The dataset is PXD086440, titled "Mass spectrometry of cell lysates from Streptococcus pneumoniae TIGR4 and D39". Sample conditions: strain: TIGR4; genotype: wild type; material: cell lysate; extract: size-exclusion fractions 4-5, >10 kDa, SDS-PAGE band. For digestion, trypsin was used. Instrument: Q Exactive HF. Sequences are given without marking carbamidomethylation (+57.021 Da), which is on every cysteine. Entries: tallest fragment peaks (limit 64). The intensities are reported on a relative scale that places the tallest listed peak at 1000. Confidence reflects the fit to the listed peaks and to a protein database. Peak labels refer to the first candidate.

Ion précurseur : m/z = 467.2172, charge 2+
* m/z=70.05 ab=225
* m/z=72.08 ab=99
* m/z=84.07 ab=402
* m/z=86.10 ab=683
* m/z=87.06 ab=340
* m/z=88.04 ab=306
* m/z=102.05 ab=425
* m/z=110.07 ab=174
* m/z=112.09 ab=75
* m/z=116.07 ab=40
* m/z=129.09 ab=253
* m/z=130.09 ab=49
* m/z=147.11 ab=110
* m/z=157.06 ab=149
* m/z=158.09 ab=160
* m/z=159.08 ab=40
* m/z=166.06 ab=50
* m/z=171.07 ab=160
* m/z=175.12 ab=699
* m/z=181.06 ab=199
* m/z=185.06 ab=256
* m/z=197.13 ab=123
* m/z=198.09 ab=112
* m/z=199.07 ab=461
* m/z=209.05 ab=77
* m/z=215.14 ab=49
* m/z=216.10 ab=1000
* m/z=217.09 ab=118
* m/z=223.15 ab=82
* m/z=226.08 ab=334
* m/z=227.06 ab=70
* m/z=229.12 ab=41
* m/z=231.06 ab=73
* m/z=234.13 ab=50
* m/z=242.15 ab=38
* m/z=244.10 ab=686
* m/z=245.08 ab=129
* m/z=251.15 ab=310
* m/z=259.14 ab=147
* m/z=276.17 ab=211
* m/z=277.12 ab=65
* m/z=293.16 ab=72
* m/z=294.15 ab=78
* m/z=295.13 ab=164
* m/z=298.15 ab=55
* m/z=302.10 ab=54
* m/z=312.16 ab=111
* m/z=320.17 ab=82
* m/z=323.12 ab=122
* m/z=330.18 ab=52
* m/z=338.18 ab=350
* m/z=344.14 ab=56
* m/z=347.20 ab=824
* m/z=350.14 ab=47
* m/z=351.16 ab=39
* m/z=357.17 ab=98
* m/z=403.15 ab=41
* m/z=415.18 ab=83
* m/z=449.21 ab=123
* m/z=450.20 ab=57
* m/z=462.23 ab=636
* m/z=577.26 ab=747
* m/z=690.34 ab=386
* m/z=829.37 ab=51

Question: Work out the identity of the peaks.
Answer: y1 +R at 175.12; y2 +T at 276.17; y3 +A at 347.20; y4 +D at 462.23; y5 +D at 577.26; y6 +I at 690.34; b3 +NEI at 357.17; y1-NH3 at 158.09; y2-NH3 at 259.14; y3-NH3 at 330.18; b2-H2O at 226.08; a2 at 216.10; DD internal at 231.06; DDA internal at 302.10; IDD internal at 344.14; IDDA internal at 415.18; immonium L/I at 86.10; immonium D at 88.04; immonium E at 102.05; immonium R-NH3 at 112.09

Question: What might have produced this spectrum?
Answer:
1. NEIDDATR (very high)

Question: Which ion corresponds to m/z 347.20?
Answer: mz=347.20; ion=y3; description=the last 3 residues (ATR), charge 1+

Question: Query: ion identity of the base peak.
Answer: Ion a2 is the peak at m/z 216.10: the first 2 residues (NE), charge 1+, minus CO.

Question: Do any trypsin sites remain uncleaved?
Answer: Zero missed sites.